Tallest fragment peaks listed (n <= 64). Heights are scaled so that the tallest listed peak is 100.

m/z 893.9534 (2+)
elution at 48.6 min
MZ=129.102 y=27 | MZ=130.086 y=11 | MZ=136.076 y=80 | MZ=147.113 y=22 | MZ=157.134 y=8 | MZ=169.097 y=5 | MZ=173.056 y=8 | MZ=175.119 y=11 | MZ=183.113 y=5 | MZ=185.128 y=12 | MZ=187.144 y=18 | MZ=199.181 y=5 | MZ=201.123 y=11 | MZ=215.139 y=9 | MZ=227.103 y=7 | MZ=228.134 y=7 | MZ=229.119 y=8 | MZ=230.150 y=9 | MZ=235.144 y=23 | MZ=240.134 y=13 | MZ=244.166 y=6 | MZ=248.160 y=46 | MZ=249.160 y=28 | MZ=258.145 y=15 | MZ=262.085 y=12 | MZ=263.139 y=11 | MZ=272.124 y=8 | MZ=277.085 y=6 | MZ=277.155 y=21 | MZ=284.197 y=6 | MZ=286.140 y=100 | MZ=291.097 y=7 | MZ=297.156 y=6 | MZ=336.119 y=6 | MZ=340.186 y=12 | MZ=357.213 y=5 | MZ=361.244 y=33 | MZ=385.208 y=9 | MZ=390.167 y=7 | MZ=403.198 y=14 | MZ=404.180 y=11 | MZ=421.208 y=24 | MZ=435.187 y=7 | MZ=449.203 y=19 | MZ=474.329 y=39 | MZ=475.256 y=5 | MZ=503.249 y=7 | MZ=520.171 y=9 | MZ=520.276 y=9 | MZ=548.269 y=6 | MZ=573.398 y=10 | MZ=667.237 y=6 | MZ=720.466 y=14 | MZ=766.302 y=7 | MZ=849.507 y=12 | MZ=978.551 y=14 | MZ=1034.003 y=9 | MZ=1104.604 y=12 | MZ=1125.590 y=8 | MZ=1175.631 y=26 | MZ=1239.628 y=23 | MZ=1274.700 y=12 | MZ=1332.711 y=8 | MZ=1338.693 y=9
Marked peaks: y1+ 147.113 | y2+ 248.160 | y3+ 361.244 | y4+ 474.329 | y5+ 573.398 | y6+ 720.466 | y7+ 849.507 | y8+ 978.551 | y9+ 1125.590 | y10+ 1239.628 | y11+ 1338.693 | b2+ 173.056 | b3+ 286.140 | b4+ 449.203 | b5+ 548.269 | y1-H2O+ 129.102 | y1-NH3+ 130.086 | y2-H2O+ 230.150 | y10-CH4SO+ 1175.631 | y11-CH4SO+ 1274.700 | a3+ 258.145 | a4+ 421.208 | a5+ 520.276 | LT-CO internal 187.144 | DL-CO internal 201.123 | LT internal 215.139 | DL internal 229.119 | YV-CO internal 235.144 | LY-CO internal 249.160 | NM(ox) internal 262.085 | YV internal 263.139 | M(ox)E internal 277.085 | LY internal 277.155 | NM(ox)EE internal 520.171 | imm(Y) 136.076
Candidate peptides:
1. GDLYVNM(ox)EEFVLLTK (99%)
Modified residues: oxidation on M7
Calculated monoisotopic mass: 1785.8859 Da
Explained intensity: 76%
Bond coverage: 13 of 14
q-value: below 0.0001
Protein: Lysine--tRNA ligase (lysS, B6EMX2)
Residues whose order the peaks leave open: G1-D2

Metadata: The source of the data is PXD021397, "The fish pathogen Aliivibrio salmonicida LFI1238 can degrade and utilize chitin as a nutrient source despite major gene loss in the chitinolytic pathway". Sample origin: Aliivibrio salmonicida LFI1238. The digestion used trypsin. The instrument was Q Exactive, and the fragmentation method was HCD.